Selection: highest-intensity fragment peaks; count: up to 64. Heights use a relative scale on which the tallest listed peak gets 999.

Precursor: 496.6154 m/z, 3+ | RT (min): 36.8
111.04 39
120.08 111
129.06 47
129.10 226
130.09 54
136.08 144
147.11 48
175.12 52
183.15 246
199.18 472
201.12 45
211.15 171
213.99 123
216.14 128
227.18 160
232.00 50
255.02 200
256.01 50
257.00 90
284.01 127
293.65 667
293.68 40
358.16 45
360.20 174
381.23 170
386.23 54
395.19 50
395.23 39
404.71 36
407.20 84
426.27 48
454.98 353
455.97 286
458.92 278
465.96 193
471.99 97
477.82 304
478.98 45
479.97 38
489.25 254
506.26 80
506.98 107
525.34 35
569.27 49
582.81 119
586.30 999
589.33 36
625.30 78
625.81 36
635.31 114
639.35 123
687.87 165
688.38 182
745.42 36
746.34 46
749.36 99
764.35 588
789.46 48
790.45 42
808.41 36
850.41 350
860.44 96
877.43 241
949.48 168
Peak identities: imm. Y (136.08) | y1 (175.12) | a2 (183.15) | b2 (211.15) | y5²⁺ (293.65) | y3 (360.20) | int. PLSK (426.27) | y12³⁺ (458.92) | y4 (489.25) | int. PLSKV (525.34) | y5-NH3 (569.27) | y10²⁺ (582.81) | y5 (586.30) | y11²⁺ (639.35) | y12²⁺ (687.87) | y6 (749.36) | y7 (850.41) | y8 (949.48)
Sequence: LPLSKVTYPEANR
Reliability: 0.99
Mods: none | Elemental formula: C67H110N18O20

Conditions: The sample under study is from Homo sapiens. Cleavage enzyme: trypsin. Fragmentation: HCD.